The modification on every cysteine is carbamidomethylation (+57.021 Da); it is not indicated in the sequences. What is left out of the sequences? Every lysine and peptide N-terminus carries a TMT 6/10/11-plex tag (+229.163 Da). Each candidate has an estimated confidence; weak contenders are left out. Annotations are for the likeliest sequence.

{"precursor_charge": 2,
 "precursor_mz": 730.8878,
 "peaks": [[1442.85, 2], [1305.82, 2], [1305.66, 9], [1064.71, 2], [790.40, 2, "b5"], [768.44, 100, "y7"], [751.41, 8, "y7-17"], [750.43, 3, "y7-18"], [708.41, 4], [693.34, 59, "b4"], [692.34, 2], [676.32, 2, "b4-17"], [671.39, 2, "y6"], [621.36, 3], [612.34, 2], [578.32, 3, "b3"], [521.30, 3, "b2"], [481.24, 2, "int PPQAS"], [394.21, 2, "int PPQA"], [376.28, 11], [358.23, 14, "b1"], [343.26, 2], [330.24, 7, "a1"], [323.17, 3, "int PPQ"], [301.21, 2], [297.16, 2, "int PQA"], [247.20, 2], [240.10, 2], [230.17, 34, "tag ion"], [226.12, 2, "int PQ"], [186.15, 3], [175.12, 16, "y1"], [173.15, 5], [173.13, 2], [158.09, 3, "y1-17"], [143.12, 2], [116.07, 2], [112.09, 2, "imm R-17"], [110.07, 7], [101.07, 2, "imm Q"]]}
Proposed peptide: QYGDPPQASIR
P(correct): 99%
Molecular formula: C61[13C]4H102N17[15N]O20; Calculated mass: 1459.7622 Da; Error: -0.8 ppm; Matched intensity: 81%; Backbone bonds with an ion: 6 of 10; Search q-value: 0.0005; Taxon: Cupriavidus necator; Measured neutral mass: 1459.761 Da; Order not shown by the fragments: P6-I10

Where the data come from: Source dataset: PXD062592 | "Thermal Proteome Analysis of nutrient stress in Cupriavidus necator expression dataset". The sample was sourced from Cupriavidus necator H16. The sample: strain: H16; material: cells. Protease for the digest: trypsin. For these measurements the instrument was Q Exactive. Multiply charged fragments may be listed at their singly charged m/z, since the data were charge-deconvoluted.